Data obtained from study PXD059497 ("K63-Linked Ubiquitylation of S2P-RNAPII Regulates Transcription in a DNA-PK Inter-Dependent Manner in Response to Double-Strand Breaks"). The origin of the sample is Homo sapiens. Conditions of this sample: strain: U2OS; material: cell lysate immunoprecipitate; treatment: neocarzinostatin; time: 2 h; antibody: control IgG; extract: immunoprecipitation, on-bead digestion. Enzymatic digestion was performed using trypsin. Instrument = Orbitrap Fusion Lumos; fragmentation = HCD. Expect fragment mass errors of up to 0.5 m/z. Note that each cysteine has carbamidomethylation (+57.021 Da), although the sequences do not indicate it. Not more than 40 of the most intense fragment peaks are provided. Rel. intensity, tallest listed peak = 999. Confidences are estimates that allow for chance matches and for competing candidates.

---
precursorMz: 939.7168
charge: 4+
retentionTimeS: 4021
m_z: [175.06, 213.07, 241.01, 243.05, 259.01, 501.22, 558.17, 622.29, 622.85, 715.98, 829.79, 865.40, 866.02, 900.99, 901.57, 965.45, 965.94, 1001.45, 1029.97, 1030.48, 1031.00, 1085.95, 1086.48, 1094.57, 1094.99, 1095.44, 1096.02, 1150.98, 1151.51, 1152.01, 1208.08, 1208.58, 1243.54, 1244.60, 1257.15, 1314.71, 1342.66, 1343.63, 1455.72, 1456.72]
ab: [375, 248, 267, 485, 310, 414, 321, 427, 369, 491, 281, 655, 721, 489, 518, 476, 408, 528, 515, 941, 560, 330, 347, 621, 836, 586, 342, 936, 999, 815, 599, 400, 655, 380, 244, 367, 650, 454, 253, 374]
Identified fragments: 175.06 -> y1 +R; 829.79 -> y14^2; 900.99 -> y16^2 +AA; 965.45 -> y17^2 +E; 1030.48 -> y18^2 +E; 1094.99 -> y19^2 +E; 1151.51 -> y20^2 +L; 1208.08 -> y21^2 +L; 1257.15 -> y22^2 +V; 1001.45 -> b8; 501.22 -> b8^2; 558.17 -> b9^2 +L; 1243.54 -> b10 +E; 622.29 -> b10^2; 1342.66 -> b11 +V; 1455.72 -> b12 +L; 241.01 -> b2-NH3; 1244.60 -> b10 isotope; 1343.63 -> b11 isotope
Rank 1: TRDIQEEELEVLLEEEAAGGDEDREKEILIER [90%]
Mods: none
Molecular formula: C157H259N43O63
Calculated mass: 3754.8385 Da
Precursor error: -0.1 ppm
Species: Homo sapiens
Observed mass: 3754.838 Da
Order not shown by the fragments: T1-E8, G19-E31